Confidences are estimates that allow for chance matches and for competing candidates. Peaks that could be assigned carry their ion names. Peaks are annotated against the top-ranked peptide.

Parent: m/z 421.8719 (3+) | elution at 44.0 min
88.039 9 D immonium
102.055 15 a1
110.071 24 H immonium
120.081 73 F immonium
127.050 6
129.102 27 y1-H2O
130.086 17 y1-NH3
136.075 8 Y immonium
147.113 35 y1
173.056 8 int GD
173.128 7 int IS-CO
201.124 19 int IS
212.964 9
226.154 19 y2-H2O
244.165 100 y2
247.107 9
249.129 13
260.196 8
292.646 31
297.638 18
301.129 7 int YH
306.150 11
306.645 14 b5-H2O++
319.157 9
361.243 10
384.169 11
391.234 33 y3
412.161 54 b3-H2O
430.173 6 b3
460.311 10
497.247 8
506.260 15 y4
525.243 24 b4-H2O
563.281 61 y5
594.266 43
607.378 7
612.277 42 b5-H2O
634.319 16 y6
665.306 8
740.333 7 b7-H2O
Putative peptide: EYHISAGDFPK, probability 99%
Precursor error: +0.6 ppm
Share of listed intensity explained: 75%
Protein: EH domain containing 4 (EHD4, E1BJV0)
Residues: 347-357
Residues whose order the peaks leave open: E1-H3, I4-S5

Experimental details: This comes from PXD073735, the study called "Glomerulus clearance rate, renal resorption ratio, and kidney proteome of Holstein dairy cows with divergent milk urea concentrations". The sample is from Bos taurus. Recorded for this sample: strain: German Holstein; material: kidney cortex and medulla; medium: total mixed ration, 15% crude protein. The protein sample was treated with trypsin for digestion. Recorded on Q Exactive HF.